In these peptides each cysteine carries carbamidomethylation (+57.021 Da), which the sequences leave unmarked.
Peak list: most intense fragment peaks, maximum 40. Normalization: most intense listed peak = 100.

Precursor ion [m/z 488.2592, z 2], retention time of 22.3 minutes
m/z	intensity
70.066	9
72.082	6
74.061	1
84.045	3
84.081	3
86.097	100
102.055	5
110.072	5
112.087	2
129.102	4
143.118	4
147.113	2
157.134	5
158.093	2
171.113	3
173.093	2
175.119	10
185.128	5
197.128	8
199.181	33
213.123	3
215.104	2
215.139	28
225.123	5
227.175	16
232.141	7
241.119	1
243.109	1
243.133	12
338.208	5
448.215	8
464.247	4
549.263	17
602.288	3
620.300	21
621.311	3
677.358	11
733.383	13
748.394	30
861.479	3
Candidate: ELLATSEGR (99%)
Mods: none | Calculated mass: 974.5033 Da | Intensity explained: 63% | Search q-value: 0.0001 | Protein match: WD domain G-beta repeat/PBS lyase HEAT-like repeat protein (MXAN_0142, Q1DFZ8) | Position in protein: 2084-2092 | Species: Myxococcus xanthus | Precursor neutral mass: 974.504 Da
Fragment matches:
| m/z | ion |
|---|---|
| 86.10 | immonium L/I |
| 215.14 | a2 |
| 620.30 | y6 |
| 549.26 | y5 |
| 733.38 | y7 |
| 243.13 | b2 |
| 175.12 | y1 |
| 448.22 | y4 |
| 232.14 | y2 |
| 185.13 | LA internal |
| 225.12 | b2-H2O |
| 157.13 | LA-CO internal |
| 102.06 | a1 |
| 338.21 | b3-H2O |
| 84.05 | immonium E-H2O |
| 602.29 | y6-H2O |
| 158.09 | y1-NH3 |
| 112.09 | immonium R-NH3 |
| 173.09 | AT internal |
| 74.06 | immonium T |
Likely also present: ILAGGVSTTR (2+), giving b2 227.18, y4 464.25, y7 677.36, y8 748.39, y9 861.48

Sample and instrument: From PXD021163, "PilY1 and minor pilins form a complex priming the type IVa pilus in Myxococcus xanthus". The biological source of the sample is Myxococcus xanthus DK 1622. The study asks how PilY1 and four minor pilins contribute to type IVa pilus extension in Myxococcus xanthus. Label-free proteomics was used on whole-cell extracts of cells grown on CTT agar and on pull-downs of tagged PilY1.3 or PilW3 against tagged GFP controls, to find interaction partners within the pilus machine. Conditions of this sample: strain: DK1622 derivative. Proteins were cut into peptides with trypsin. Analysis was carried out on Q Exactive.